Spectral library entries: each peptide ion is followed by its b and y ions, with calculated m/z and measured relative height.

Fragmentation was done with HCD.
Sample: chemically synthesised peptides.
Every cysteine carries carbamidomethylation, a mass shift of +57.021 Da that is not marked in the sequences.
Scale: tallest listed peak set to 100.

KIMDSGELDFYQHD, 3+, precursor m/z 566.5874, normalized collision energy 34
134.0448 : 14% = y1; 242.1863 : 21% = b2; 271.1037 : 100% = y2; 281.6164 : 2% = y4^2+; 355.1506 : 6% = y5^2+;
373.2268 : 9% = b3; 399.1623 : 20% = y3; 488.2537 : 13% = b4; 562.2256 : 45% = y4; 575.2858 : 6% = b5;
632.3073 : 20% = b6; 709.2940 : 32% = y5; 761.3498 : 71% = b7; 824.3210 : 38% = y6; 874.4339 : 7% = b8;
937.4050 : 6% = y7; 989.4608 : 21% = b9

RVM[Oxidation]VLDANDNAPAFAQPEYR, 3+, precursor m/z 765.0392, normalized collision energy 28
175.1190 : 8% = y1; 338.1823 : 11% = y2; 458.2395 : 4% = b8^2+; 502.2806 : 7% = b4; 515.7529 : 7% = b9^2+;
539.7695 : 65% = y9^2+; 564.2776 : 50% = y4; 572.7744 : 8% = b10^2+; 575.2880 : 6% = y10^2+; 608.2930 : 77% = b11^2+;
615.3647 : 21% = b5; 692.3362 : 26% = y5; 692.3379 : 26% = b13^2+; 730.3916 : 20% = b6; 763.3734 : 31% = y6;
801.4287 : 14% = b7; 910.4418 : 33% = y7; 915.4717 : 11% = b8; 981.4789 : 18% = y8; 1030.4987 : 17% = b9;
1078.5316 : 100% = y9; 1144.5415 : 13% = b10; 1215.5786 : 41% = b11

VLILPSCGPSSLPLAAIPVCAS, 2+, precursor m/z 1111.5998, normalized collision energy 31
213.1598 : 65% = b2; 326.2438 : 65% = b3; 337.1176 : 52% = y3; 436.1860 : 4% = y4; 439.3279 : 14% = b4;
533.2388 : 100% = y5; 646.3229 : 11% = y6; 840.4648 : 4% = b8; 998.5339 : 6% = y10; 1111.5817 : 13% = b11;
1224.6656 : 26% = b12

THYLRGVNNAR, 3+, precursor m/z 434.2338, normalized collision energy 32
175.1190 : 10% = y1; 239.1139 : 17% = b2; 393.7201 : 3% = y7^2+; 402.1772 : 3% = b3; 450.2621 : 16% = y8^2+;
474.2419 : 5% = y4; 531.7938 : 100% = y9^2+; 600.3232 : 7% = y10^2+; 630.3318 : 7% = y6

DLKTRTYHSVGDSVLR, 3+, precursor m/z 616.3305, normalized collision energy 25
175.1190 : 20% = y1; 229.1183 : 8% = b2; 474.3035 : 30% = y4; 485.2592 : 24% = y9^2+; 508.2696 : 100% = b8^2+;
551.7856 : 58% = b9^2+; 589.3304 : 11% = y5; 601.3198 : 49% = b10^2+; 617.3148 : 12% = y11^2+; 629.8306 : 19% = b11^2+;
646.3519 : 83% = y6; 687.3441 : 33% = b12^2+; 745.4203 : 46% = y7; 745.8892 : 53% = y13^2+; 780.3943 : 8% = b14^2+;
809.9366 : 54% = y14^2+; 832.4523 : 59% = y8; 836.9363 : 7% = b15^2+; 878.4730 : 9% = b7; 1015.5320 : 8% = b8